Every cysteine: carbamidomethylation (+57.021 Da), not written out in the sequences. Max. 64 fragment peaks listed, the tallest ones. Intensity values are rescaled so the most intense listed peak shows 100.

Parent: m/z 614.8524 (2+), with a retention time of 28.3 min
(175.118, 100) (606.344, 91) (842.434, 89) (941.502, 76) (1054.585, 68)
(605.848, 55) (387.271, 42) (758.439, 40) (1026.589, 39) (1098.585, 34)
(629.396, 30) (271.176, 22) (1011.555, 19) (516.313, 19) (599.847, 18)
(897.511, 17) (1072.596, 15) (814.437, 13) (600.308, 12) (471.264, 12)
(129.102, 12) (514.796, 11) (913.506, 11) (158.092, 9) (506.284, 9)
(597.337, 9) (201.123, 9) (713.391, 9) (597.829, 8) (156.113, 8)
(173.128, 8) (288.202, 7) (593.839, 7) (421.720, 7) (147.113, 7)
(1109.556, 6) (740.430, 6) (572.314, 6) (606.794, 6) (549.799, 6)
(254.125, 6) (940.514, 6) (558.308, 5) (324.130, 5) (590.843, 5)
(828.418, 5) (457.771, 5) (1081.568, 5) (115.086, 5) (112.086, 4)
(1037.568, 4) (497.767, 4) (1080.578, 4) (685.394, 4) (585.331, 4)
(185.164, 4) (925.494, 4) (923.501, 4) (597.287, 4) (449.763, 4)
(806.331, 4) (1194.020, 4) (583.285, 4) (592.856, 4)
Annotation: 112.086 -> imm(R-NH3) | 158.092 -> y1-NH3 | 173.128 -> a2 | 175.118 -> y1 | 201.123 -> b2 | 271.176 -> y2-NH3 | 288.202 -> y2 | 387.271 -> y3 | 421.720 -> b7²⁺ | 457.771 -> y7²⁺ | 471.264 -> b4 | 506.284 -> y8-NH3²⁺ | 514.796 -> y8²⁺ | 516.313 -> y4 | 549.799 -> y9-NH3²⁺ | 558.308 -> y9²⁺ | 572.314 -> a5 | 583.285 -> b5-NH3 | 600.308 -> b5 | 605.848 -> parent-H2O²⁺ | 606.344 -> parent-NH3²⁺ | 629.396 -> y5 | 685.394 -> a6 | 713.391 -> b6 | 740.430 -> y6-H2O | 758.439 -> y6 | 814.437 -> a7 | 842.434 -> b7 | 897.511 -> y7-NH3 | 913.506 -> a8 | 941.502 -> b8 | 1011.555 -> y8-NH3 | 1026.589 -> a9 | 1037.568 -> b9-NH3 | 1054.585 -> b9 | 1098.585 -> y9-NH3
Suggested sequence: LSNREIEVLR (almost certain, 99%)
Mods: none
Share of listed intensity explained: 84%
Bond coverage: 9 of 9
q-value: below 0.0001
Protein's organism: Flavobacterium johnsoniae
Order taken from the database: none

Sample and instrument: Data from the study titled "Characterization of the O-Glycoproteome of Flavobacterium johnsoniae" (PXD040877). Organism of origin: Flavobacterium johnsoniae UW101. Conditions of this sample: strain: UW101; extract: SDS-PAGE gel bands, trypsin digest. Digestion protease: trypsin. The data come from Orbitrap Fusion Lumos.